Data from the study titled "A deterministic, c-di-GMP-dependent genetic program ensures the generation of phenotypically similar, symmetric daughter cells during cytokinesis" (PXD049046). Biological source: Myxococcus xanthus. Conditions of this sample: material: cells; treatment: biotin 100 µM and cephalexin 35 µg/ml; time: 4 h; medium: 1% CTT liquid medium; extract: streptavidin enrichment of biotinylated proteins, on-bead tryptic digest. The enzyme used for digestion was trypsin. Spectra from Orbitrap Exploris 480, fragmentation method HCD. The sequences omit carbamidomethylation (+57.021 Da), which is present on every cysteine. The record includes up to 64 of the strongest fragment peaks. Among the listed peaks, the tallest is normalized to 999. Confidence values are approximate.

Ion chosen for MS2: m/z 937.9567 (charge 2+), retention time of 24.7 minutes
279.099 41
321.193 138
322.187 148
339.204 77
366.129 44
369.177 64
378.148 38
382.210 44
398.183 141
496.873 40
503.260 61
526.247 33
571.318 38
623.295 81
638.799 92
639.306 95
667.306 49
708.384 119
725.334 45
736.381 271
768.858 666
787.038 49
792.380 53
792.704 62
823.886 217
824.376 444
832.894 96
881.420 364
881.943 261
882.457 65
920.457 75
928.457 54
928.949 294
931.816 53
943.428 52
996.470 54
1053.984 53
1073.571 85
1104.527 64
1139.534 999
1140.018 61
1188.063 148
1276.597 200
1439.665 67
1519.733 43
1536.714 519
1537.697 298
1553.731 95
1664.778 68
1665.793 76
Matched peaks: b3-H2O = 321.193, y2 = 322.187, b3 = 339.204, PYH internal = 398.183, PQPYH internal = 623.295, y10 2+ = 638.799, y10 2+ iso1 = 639.306, y5 = 667.306, a6 = 708.384, b6 = 736.381, y12 2+ = 768.858, y13-H2O 2+ = 823.886, y13-NH3 2+ = 824.376, y13 2+ = 832.894, y14 2+ = 881.420, prec-H2O 2+ = 928.949, y7 = 943.428, y9 = 1139.534, y10 = 1276.597, y11 = 1439.665, y12 = 1536.714, b13 = 1553.731, y13 = 1664.778, y13 iso1 = 1665.793
First choice: LPQPYHPVFESEEFR
Confidence: 0.99
Modifications: none | Chemical formula: C88H123N21O25 | Precursor error: -0.6 ppm | Explained intensity: 74% | Backbone bonds with an ion: 9 of 14 | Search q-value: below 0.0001